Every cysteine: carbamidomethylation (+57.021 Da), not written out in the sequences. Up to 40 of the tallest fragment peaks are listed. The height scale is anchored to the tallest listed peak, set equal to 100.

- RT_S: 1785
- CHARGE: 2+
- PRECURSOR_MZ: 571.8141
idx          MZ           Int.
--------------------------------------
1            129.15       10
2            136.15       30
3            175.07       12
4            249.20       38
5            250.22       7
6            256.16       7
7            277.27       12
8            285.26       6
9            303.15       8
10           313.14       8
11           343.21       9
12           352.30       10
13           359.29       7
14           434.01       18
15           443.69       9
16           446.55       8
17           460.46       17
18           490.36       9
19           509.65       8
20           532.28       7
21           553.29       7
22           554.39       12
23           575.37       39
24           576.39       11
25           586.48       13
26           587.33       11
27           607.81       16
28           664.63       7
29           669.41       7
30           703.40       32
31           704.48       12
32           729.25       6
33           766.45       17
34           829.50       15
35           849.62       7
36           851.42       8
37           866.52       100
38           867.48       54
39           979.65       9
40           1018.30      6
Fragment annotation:
175.07: y1+ +R
359.29: y3+ +IA
460.46: y4+ +T
575.37: y5+ +D
703.40: y6+ +K
352.30: y6++
866.52: y7+ +Y
434.01: y7++
979.65: y8+ +I
490.36: y8++
277.27: b2+ +YI
343.21: y6-H2O++
849.62: y7-NH3+
766.45: b6-H2O+
249.20: a2+
576.39: y5+ isotope
704.48: y6+ isotope
867.48: y7+ isotope
First choice: YIYKDTIAR (prob. 99%)
Modifications: none | Elemental formula: C53H83N13O15 | Precursor error: +0.4 ppm | Share of listed intensity explained: 65% | Backbone bonds with an ion: 7 of 8 | Observed mass: 1141.614 Da | Order not fixed by the main ion series: I7-A8

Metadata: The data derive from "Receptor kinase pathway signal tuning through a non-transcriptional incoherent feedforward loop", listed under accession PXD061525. Taxonomy: Arabidopsis thaliana. Anti-GFP immunoprecipitation of MAKR5-GFP, SDS-PAGE, in-gel trypsin digestion (5 lane slices for shotgun, or MAKR5 band for phospho analysis); nano-LC C18 on an Orbitrap Fusion, DDA top speed, HCD, ion-trap MS2. Conditions of this sample: treatment: CLE45 peptide; material: roots; dose: 20 nM; time: 3 h treatment; extract: anti-GFP immunoprecipitate, gel lane 15-250 kDa. Protease used: trypsin. Mass spectrometer used: Orbitrap Fusion. Fragments were measured at unit resolution, so match them within 0.5 m/z.